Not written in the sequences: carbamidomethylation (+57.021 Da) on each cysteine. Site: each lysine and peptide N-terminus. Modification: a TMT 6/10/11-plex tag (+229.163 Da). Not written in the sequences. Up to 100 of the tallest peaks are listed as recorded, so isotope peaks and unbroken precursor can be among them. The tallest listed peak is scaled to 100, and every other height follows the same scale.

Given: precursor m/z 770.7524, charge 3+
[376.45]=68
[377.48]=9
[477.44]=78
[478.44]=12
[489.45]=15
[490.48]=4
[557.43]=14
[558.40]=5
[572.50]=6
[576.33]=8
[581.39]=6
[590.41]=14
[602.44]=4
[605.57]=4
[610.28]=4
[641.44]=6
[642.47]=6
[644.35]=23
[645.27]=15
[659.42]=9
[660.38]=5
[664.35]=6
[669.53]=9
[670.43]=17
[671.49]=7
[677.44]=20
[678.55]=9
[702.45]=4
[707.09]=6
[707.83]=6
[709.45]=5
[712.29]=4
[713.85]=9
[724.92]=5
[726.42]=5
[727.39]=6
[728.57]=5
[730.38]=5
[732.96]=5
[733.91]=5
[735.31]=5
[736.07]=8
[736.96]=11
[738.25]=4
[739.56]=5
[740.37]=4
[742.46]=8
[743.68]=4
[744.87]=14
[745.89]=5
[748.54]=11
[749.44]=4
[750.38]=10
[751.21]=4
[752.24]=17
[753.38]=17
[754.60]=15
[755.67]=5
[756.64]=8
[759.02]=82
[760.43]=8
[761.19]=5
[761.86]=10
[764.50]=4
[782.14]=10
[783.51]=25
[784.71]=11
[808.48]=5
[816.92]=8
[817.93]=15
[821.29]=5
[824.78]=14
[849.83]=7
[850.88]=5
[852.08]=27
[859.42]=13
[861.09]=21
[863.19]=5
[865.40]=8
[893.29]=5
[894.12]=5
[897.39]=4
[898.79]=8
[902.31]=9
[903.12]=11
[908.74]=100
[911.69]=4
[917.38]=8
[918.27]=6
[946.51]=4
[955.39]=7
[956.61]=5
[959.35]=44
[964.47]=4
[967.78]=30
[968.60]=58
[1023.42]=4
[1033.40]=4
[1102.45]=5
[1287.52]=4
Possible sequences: {"DVILLGDFNADCASLTK": "99%"}
Molecular formula: C96[13C]8H170N22[15N]2O32S
Mass error: +0.5 ppm
Matched intensity: 45%
Backbone bonds with an ion: 10 of 16
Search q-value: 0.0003
Order taken from the database: D1-I3, D7-A10, D11-C12
Interpreted peaks: b15-18(2+) or y6 at 908.74; y2 at 477.44; y1 at 376.45; b16-18(2+) at 959.35; b14-18(2+) at 852.08; b5 at 783.51; b10(2+) at 644.35; b14(2+) at 861.09; y4 at 677.44; b4 at 670.43; y3 at 590.41; b3 at 557.43; y2 iso1 at 478.44; y5 at 748.54; b5 iso1 at 784.71; b12(2+) at 782.14; y10-18(2+) at 669.53; y4-18 at 659.42; y1 iso1 at 377.48; y11(2+) at 736.07; b4 iso1 at 671.49; b3 iso1 at 558.40; y4-18 iso1 at 660.38; y5 iso1 at 749.44

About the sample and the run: Sample from Homo sapiens. Recorded for this sample: extract: streptavidin enrichment of proximity-biotinylated plasma membrane proteins. Proteins were proteolysed with trypsin. The instrument was Orbitrap Fusion Lumos, and the fragmentation method was CID. Expect fragment mass errors of up to 0.5 m/z.